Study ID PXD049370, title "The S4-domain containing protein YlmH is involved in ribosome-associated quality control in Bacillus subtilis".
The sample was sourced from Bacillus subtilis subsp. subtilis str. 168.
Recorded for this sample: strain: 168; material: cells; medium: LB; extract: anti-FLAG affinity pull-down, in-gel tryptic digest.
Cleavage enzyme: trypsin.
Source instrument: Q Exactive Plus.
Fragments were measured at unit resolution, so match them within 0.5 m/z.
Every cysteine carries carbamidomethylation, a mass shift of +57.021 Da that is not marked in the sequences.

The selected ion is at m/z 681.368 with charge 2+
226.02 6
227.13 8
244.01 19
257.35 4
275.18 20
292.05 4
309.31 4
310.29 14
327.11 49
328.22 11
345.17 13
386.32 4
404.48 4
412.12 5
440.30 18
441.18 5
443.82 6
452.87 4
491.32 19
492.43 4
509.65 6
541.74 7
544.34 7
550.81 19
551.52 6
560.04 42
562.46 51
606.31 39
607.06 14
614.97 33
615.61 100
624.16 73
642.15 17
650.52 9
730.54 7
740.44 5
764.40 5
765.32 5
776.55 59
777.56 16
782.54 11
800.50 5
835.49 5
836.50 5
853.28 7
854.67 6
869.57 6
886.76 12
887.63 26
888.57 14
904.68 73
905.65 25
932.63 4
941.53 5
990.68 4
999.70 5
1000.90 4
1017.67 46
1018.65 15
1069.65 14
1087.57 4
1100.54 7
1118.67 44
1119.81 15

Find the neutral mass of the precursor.
A neutral mass of 1360.721 Da follows from (m/z − 1.00728) × 2.

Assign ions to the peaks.
226.02 [b2-H2O] | 227.13 [b2-NH3] | 244.01 [b2] | 257.35 [y2-H2O] | 275.18 [y2] | 327.11 [b3-H2O] | 345.17 [b3] | 386.32 [y3-H2O] | 404.48 [y3] | 440.30 [b4-H2O] | 452.87 [y8++] | 491.32 [y4] | 492.43 [y4 isotope] | 544.34 [y5-H2O] | 560.04 [y10++] | 562.46 [y5] | 624.16 [y11++] | 776.55 [y7] | 777.56 [y7 isotope] | 782.54 [b7-H2O] | 800.50 [b7] | 887.63 [y8-NH3] | 888.57 [y8-NH3 isotope] | 904.68 [y8] | 905.65 [y8 isotope] | 941.53 [b9-NH3] | 999.70 [y9-H2O] | 1017.67 [y9] | 1018.65 [y9 isotope] | 1069.65 [b10-H2O] | 1087.57 [b10] | 1100.54 [y10-H2O] | 1118.67 [y10] | 1119.81 [y10 isotope]

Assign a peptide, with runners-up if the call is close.
DQTLQTIASEKK
Confidence: secure

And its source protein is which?
Methyl-accepting chemotaxis protein McpC (mcpC, P54576), residues 225 to 236.